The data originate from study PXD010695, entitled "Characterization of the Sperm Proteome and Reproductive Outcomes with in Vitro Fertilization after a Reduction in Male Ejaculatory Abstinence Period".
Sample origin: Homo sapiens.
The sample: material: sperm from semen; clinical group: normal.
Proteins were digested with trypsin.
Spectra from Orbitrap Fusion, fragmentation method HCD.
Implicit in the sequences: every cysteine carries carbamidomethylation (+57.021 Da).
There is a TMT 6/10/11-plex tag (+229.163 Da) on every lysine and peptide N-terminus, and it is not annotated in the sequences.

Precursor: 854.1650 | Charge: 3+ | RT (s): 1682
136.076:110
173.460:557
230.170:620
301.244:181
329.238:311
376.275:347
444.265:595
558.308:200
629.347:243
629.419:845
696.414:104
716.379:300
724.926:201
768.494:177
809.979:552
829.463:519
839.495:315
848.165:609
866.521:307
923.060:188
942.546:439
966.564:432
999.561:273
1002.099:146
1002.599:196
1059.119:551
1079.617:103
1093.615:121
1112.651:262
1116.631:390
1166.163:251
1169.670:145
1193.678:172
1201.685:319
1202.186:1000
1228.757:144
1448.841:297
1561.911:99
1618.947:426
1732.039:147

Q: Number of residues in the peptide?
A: 20 residues in total.

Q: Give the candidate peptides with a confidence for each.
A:
- VN[+0.9840]NASLIGLGYTQTLRPGVK (near certain, 98%)

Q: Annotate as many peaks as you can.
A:
136.076: immonium Y
230.170: whole tag
301.244: a1
329.238: b1
376.275: y1
444.265: b2
558.308: b3
629.347: b4
629.419: y4
696.414: y10^2+
716.379: b5
724.926: y11^2+
768.494: y5-NH3
809.979: y13^2+
829.463: b6
848.165: precursor-H2O^3+
866.521: y14^2+
923.060: y15^2+
942.546: b7
999.561: b8
1002.099: y17^2+
1002.599: y17^2+ 13C
1059.119: y18^2+
1112.651: b9
1116.631: y19^2+
1169.670: b10
1228.757: y9
1448.841: y11
1561.911: y12
1618.947: y13
1732.039: y14

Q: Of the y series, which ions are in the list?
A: y1, y4, y9, y10, y11, y12, y13, y14, y15, y17, y18 and y19.

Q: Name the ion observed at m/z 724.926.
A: The peak at m/z 724.926 is the ion y11^2+, which here means the last 11 residues (GYTQTLRPGVK), charge 2+.